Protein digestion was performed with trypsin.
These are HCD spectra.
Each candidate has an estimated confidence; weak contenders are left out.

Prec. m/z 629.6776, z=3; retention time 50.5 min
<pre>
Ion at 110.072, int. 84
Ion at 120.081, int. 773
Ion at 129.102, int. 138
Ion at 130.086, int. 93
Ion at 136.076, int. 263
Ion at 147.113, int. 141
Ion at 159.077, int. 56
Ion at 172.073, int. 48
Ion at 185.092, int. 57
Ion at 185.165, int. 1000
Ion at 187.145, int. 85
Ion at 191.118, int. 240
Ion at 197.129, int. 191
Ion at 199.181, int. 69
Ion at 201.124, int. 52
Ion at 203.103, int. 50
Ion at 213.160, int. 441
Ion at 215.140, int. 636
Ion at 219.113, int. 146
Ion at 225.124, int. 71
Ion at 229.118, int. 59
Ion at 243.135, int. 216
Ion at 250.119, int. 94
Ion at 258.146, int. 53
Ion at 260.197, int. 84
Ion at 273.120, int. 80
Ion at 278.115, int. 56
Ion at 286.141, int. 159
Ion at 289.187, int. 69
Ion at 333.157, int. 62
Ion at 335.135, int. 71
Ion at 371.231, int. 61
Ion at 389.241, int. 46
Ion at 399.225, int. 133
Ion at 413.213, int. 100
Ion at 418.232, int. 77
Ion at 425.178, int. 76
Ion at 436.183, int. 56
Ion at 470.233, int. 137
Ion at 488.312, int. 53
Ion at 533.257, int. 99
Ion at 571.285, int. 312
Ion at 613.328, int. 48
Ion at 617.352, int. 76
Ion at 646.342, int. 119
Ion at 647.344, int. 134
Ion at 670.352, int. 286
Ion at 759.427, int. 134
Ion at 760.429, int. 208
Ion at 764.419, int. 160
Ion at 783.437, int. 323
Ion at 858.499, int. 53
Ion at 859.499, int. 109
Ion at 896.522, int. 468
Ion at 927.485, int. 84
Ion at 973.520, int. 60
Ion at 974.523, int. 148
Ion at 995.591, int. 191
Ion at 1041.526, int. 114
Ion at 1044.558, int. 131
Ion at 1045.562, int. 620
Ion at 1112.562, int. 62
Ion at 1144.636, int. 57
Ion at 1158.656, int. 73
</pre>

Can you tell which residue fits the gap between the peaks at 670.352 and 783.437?
They sit 113.085 apart, and that matches leucine or isoleucine (L/I) (residue mass 113.084).

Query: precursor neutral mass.
Computed: 1886.011 Da. Method: (m/z − 1.00728) × 3.

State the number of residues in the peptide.
The peptide is 17 residues long.

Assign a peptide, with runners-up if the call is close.
ELLTTGNYVLLVTGHEK - 99%

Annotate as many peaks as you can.
imm. H at 110.072 | y1-H2O+ at 129.102 | y1-NH3+ at 130.086 | imm. Y at 136.076 | y1+ at 147.113 | a2+ at 215.140 | b2-H2O+ at 225.124 | b2+ at 243.135 | y2-H2O+ at 258.146 | TGN internal at 273.120 | GNY internal at 335.135 | LVTG internal at 371.231 | y3+ at 413.213 | TGHE internal at 425.178 | TGNY internal at 436.183 | y4+ at 470.233 | y5+ at 571.285 | y6+ at 670.352 | y7+ at 783.437 | y8+ at 896.522 | y9+ at 995.591 | y10+ at 1158.656
Probable co-eluting peptide: LVADVLLDEAAK, charge 2, m/z 628.86; its peaks: b2+ at 213.160 | y3+ at 289.187 | b4+ at 399.225 | y4+ at 418.232 | y5+ at 533.257 | y6+ at 646.342 | y7+ at 759.427 | y8+ at 858.499 | y9+ at 973.520 | y10+ at 1044.558